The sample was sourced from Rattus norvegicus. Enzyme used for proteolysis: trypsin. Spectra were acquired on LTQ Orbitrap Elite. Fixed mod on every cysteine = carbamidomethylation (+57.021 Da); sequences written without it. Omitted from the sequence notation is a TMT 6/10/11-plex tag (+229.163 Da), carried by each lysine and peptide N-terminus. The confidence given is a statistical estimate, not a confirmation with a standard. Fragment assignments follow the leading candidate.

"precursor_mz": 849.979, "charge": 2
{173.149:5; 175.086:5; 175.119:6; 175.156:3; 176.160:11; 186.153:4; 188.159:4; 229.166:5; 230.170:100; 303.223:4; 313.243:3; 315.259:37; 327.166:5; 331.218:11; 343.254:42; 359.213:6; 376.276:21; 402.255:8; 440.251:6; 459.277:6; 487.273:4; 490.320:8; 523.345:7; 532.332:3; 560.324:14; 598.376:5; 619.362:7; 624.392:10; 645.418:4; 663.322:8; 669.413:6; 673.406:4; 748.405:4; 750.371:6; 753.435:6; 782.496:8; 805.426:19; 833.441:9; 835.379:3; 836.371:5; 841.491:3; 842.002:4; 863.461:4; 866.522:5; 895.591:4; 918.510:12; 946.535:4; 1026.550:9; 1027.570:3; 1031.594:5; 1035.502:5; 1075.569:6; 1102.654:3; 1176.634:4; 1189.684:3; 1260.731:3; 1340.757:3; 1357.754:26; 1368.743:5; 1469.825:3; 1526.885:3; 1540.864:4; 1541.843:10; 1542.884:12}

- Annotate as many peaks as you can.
  376.276  y(1)+ +K
523.345  y(2)+ +F
624.392  y(3)+ +T
753.435  y(4)+ +E
866.522  y(5)+ +L
1026.550  y(6)+ +C
1368.743  y(10)+
331.218  b(1)+ +T
402.255  b(2)+ +A
459.277  b(3)+ +G
560.324  b(4)+ +T
673.406  b(5)+ +I
833.441  b(6)+ +C
1075.569  b(8)+ +LE
303.223  a(1)+
532.332  a(4)+
645.418  a(5)+
230.170  tag ion

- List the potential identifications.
  TAGTICLETFK
ID confidence: 0.99

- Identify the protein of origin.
  G1 to S phase transition 1 (Gspt1, M0RC00), residues 596 to 606 (other genes whose proteins hold it: 1).

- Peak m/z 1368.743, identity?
  Ion y(10)+ is the peak at m/z 1368.743: the last 10 residues (AGTICLETFK), charge 1+.

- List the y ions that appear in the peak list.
  y1, y2, y3, y4, y5, y6 and y10.